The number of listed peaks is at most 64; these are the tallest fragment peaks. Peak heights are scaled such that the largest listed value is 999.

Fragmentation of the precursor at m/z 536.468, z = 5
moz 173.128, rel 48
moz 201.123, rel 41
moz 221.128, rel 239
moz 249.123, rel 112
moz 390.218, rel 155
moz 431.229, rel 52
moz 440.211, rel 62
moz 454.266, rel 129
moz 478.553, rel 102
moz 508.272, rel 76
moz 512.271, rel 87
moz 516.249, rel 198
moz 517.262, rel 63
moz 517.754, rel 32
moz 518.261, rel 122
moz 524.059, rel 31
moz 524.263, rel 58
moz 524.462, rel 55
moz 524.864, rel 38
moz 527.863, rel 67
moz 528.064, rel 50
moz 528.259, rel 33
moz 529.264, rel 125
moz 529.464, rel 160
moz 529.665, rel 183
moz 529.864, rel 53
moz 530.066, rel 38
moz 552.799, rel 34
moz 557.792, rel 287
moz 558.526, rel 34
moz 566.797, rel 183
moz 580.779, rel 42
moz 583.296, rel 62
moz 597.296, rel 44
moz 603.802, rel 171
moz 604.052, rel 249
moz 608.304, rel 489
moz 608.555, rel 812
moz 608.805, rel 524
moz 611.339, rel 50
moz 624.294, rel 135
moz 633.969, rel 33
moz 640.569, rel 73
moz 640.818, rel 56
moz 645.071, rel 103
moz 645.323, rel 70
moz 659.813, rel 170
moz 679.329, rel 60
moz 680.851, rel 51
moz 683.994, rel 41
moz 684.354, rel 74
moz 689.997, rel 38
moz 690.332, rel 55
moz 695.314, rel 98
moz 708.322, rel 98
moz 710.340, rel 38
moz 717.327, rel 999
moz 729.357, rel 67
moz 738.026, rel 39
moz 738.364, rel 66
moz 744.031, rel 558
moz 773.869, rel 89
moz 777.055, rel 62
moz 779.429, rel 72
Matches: {"TFTVTEKPEVIDASELTPAVTTYK plus a calcium ion in place of two protons (+37.947 Da), site not determined": 0.90}
Protein match: Immunoglobulin G-binding protein G (spg, P06654)
Position in protein: 277-300
Measured neutral mass: 2677.304 Da
Peak assignments: 512.271 is y4, 611.339 is y5, 779.429 is y7, 390.218 is y7++, 580.779 is y10++, 624.294 is y11++, 659.813 is y12++, 717.327 is y13++, 773.869 is y14++, 744.031 is y20+++, 777.055 is y21+++, 249.123 is b2, 679.329 is b6, 517.262 is b9++, 566.797 is b10++, 680.851 is b12++, 708.322 is y13-H2O++, 431.229 is b4-H2O, 557.792 is b10-H2O++, 221.128 is a2, 173.128 is TV-CO internal, 201.123 is TV internal, 454.266 is KPEV internal

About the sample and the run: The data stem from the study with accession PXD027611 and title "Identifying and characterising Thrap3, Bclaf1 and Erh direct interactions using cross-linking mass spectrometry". The sample under study is from Mus musculus. Sample conditions: strain: mouse embryonic stem cells; material: nuclear extract; treatment: DSSO cross-linking; extract: anti-ARID1A immunoprecipitation, high-pH reversed-phase fractionated. Cleavage enzyme: trypsin. MS instrument: Orbitrap Fusion Lumos | fragmentation: CID.